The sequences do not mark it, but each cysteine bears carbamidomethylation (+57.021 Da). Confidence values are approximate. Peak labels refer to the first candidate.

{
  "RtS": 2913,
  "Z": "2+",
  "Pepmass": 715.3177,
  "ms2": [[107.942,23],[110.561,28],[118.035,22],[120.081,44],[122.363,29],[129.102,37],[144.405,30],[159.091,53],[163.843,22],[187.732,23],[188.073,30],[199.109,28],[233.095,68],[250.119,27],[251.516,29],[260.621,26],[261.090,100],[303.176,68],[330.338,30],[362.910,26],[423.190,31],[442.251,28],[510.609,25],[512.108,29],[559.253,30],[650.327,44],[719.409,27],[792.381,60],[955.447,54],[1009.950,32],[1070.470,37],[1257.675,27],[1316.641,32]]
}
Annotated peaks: y2 +QR 303.176 | y7 792.381 | y8 +Y 955.447 | y9 +D 1070.470 | b2 +ME 261.090 | a2 233.095
Candidate: MEVDYSSTVDQR (90%)
Formula: C58H92N16O24S | Precursor mass error: +1.2 ppm | Bond coverage: 5 of 11 | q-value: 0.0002 | Neutral mass: 1428.621 Da | Residues whose order the peaks leave open: M1-E2, S6-D10, Q11-R12

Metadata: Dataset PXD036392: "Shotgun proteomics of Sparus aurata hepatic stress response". The sample analysed here came from Sparus aurata. Enzymatic digestion was performed using trypsin. Instrument of acquisition: Q Exactive.